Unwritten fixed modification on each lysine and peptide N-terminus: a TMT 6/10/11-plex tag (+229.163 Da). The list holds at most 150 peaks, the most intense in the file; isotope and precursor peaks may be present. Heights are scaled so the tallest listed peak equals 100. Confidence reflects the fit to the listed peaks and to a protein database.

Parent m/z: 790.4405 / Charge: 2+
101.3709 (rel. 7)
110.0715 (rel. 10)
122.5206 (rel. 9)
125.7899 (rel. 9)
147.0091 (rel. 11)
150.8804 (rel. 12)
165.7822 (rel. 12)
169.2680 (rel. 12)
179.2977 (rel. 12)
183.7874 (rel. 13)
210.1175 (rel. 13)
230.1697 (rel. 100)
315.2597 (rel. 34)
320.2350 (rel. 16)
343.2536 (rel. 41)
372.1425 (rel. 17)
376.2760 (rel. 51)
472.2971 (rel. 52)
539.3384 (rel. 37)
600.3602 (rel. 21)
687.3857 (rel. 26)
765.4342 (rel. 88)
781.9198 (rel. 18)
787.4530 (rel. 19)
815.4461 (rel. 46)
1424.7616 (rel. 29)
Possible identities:
1. LEQSQPEYK - 99%
Modifications: only the fixed ones; Elemental formula: C65[13C]8H116N14[15N]2O22; Precursor error: +0.3 ppm; Cleavages seen: 7 of 8; Species: Canis lupus; Observed mass: 1578.866 Da; Residues whose order the peaks leave open: P6-E7
Assigned peaks: whole tag at 230.17, a1 at 315.26, b1 at 343.25, y1 at 376.28, b2 at 472.30, y2 at 539.34, b3 at 600.36, b4 at 687.39, y4 at 765.43, prec-NH3++ at 781.92, a5 at 787.45, b5 at 815.45

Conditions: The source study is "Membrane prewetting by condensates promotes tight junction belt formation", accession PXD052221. The sample comes from Canis lupus familiaris. Sample conditions: strain: MDCK-II. The enzyme used for digestion was trypsin. Instrument of acquisition: Orbitrap Fusion Lumos.